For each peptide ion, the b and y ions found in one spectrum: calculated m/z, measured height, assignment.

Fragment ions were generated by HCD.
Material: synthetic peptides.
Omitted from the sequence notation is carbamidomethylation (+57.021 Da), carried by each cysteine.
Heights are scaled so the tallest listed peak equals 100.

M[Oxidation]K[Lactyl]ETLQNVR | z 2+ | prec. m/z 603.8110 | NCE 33
<pre>
859.463; I=100 y7
730.421; I=69 y6
516.289; I=66 y4
175.119; I=38 y1
348.159; I=24 b2
629.373; I=21 y5
388.230; I=17 y3
1059.579; I=16 y8
477.201; I=12 b3
274.187; I=6 y2
578.249; I=3 b4
</pre>

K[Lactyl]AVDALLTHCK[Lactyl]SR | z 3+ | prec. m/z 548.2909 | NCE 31
<pre>
175.119; I=100 y1
272.160; I=57 b2
371.229; I=24 b3
430.706; I=19 y6^2+
462.267; I=14 y3
557.293; I=14 b5
734.877; I=11 b12^2+
486.256; I=6 b4
670.377; I=3 b6
543.790; I=3 y8^2+
783.461; I=3 b7
1086.572; I=3 y8
636.822; I=1 y10^2+
721.875; I=1 y12^2+
</pre>

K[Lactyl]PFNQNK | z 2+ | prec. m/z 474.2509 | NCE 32
<pre>
747.378; I=100 y6
650.326; I=37 y5
374.193; I=36 y6^2+
261.156; I=19 y2
503.257; I=18 y4
298.176; I=16 b2
147.113; I=13 y1
445.245; I=13 b3
687.346; I=12 b5
559.287; I=8 b4
389.214; I=5 y3
801.389; I=3 b6
280.147; I=2 b4^2+
252.132; I=1 y4^2+
325.666; I=1 y5^2+
</pre>

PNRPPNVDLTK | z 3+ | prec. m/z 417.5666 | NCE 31
<pre>
577.320; I=100 y10^2+
147.113; I=88 y1
445.728; I=44 b8^2+
233.132; I=31 b4^2+
248.160; I=24 y2
520.298; I=23 y9^2+
388.214; I=19 b7^2+
890.448; I=18 b8
361.245; I=15 y3
502.270; I=15 b9^2+
212.103; I=14 b2
476.271; I=14 y4
442.248; I=9 y8^2+
676.353; I=6 b6
368.204; I=5 b3
552.793; I=5 b10^2+
338.680; I=3 b6^2+
1003.532; I=3 b9
883.488; I=3 y8
281.658; I=2 b5^2+
689.383; I=2 y6
288.174; I=1 y5^2+
184.606; I=1 b3^2+
775.421; I=1 b7
786.436; I=1 y7
</pre>

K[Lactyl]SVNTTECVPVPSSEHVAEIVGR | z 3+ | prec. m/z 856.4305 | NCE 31
<pre>
640.833; I=100 y12^2+
1280.659; I=47 y12
1476.781; I=46 y14
501.267; I=32 b4
387.224; I=29 b3
288.155; I=26 b2
644.373; I=25 y6
175.119; I=22 y1
738.894; I=21 y14^2+
232.140; I=19 y2
690.367; I=12 y13^2+
788.428; I=12 y15^2+
602.314; I=12 b5
331.209; I=11 y3
743.441; I=10 y7
880.500; I=7 y8
1009.543; I=7 y9
444.293; I=5 y4
496.721; I=4 b8^2+
1183.607; I=4 y11
832.405; I=4 b7
1379.728; I=4 y13
573.336; I=3 y5
912.925; I=3 b16^2+
440.754; I=3 y8^2+
1197.086; I=3 b22^2+
1096.575; I=2 y10
997.978; I=2 b18^2+
372.224; I=1 y7^2+
287.171; I=1 y5^2+
1034.012; I=1 y19^2+
844.396; I=1 b15^2+
992.435; I=1 b8
592.307; I=1 y11^2+
962.459; I=1 b17^2+
</pre>

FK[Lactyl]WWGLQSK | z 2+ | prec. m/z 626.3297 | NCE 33
<pre>
348.192; I=100 b2
532.309; I=70 y5
718.388; I=56 y6
147.113; I=52 y1
904.468; I=48 y7
234.145; I=32 y2
362.203; I=23 y3
475.287; I=19 y4
534.271; I=17 b3
</pre>

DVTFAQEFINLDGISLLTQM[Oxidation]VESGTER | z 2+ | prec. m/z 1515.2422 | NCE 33
<pre>
175.119; I=100 y1
549.263; I=53 y5
678.305; I=49 y6
316.150; I=42 b3
534.256; I=34 b5
791.357; I=31 b7
462.231; I=31 y4
1466.716; I=25 y13
304.162; I=17 y2
</pre>

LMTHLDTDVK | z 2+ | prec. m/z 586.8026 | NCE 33
<pre>
246.181; I=100 y2
147.113; I=69 y1
927.424; I=53 b8
690.367; I=40 y6
928.473; I=38 y8
827.426; I=27 y7
464.740; I=26 y8^2+
577.283; I=25 y5
245.132; I=24 b2
414.217; I=22 y7^2+
462.256; I=18 y4
596.323; I=17 b5
483.238; I=16 b4
711.349; I=12 b6
530.261; I=12 y9^2+
1059.514; I=7 y9
1026.492; I=5 b9
812.397; I=5 b7
346.180; I=4 b3
361.208; I=3 y3
464.216; I=2 b8^2+
</pre>

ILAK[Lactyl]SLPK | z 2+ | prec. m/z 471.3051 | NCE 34
<pre>
715.435; I=100 y6
244.166; I=59 y2
828.519; I=43 y7
227.175; I=21 b2
644.398; I=19 y5
444.282; I=17 y4
147.113; I=16 y1
357.250; I=9 y3
358.221; I=3 y6^2+
585.361; I=3 b5
414.763; I=3 y7^2+
298.213; I=1 b3
322.703; I=1 y5^2+
</pre>